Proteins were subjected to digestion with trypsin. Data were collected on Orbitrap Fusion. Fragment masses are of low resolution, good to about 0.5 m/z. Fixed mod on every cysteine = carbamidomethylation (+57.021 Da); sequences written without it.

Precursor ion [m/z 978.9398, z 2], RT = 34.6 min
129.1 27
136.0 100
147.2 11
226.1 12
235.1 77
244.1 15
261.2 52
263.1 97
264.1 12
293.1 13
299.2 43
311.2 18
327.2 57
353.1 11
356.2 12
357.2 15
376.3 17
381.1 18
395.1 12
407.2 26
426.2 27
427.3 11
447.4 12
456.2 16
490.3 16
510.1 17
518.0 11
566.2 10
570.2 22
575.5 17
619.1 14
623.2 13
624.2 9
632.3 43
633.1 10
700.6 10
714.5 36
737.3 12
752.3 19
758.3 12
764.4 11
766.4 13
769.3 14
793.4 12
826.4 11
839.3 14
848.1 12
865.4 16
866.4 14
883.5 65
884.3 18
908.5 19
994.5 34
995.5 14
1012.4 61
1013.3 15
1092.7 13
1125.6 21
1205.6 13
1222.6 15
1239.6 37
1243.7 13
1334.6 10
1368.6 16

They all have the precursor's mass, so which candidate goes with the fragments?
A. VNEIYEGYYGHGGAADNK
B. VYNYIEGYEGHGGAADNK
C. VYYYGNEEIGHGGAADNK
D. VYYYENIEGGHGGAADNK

Select D (VYYYENIEGGHGGAADNK). b and y ions with a match: 11 for A, 12 for B, 14 for C and 18 for D.

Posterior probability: 99%
Identified fragments: 129.1 = y(1)-H2O, 136.0 = immonium Y, 147.2 = y(1), 235.1 = a(2), 261.2 = y(2), 263.1 = b(2), 376.3 = y(3), 426.2 = b(3), 447.4 = y(4), 632.3 = y(7), 633.1 = y(7) isotope, 752.3 = y(8)-NH3, 766.4 = y(15)++, 769.3 = y(8), 826.4 = y(9), 848.1 = y(16)++, 865.4 = y(10)-H2O, 883.5 = y(10), 884.3 = y(10) isotope, 1012.4 = y(11), 1013.3 = y(11) isotope, 1125.6 = y(12), 1222.6 = y(13)-NH3, 1239.6 = y(13), 1368.6 = y(14)